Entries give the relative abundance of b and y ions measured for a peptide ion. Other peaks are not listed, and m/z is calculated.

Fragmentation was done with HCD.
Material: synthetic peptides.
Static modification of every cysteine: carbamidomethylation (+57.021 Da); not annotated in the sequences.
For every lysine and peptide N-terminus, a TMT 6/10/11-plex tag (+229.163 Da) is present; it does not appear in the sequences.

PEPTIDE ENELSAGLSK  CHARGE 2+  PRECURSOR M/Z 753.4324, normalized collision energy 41
359.213,54 b1
376.276,34 y1
463.308,44 y2
473.256,45 b2
576.392,11 y3
602.298,100 b3
633.413,30 y4
704.450,20 y5
715.382,38 b4
791.482,27 y6
802.414,39 b5
873.452,16 b6
904.567,10 y7
930.473,32 b7
1033.609,3 y8
1043.557,8 b8
1130.589,3 b9
1147.652,4 y9

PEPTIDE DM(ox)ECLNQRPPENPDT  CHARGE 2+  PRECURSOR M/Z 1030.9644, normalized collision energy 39
235.092,3 y2
332.145,26 y3
345.197,100 b1
446.188,6 y4
492.233,5 b2
621.275,5 b3
640.815,2 y11^2
646.800,4 b8^2
672.284,8 y6
769.336,73 y7
781.306,7 b4
865.395,2 b12^2
894.390,3 b5
925.437,10 y8
971.435,4 b14^2
1008.433,3 b6
1053.496,6 y9
1167.539,10 y10
1280.623,6 y11
1440.654,6 y12
1569.696,5 y13

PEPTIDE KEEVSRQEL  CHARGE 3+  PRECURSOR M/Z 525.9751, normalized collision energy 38
132.102,33 y1
261.145,10 y2
294.218,20 b1^2
358.739,74 b2^2
423.260,79 b3^2
472.794,72 b4^2
516.310,100 b5^2
594.361,64 b6^2
632.336,17 y5
731.405,41 y6
860.447,42 y7
989.490,26 y8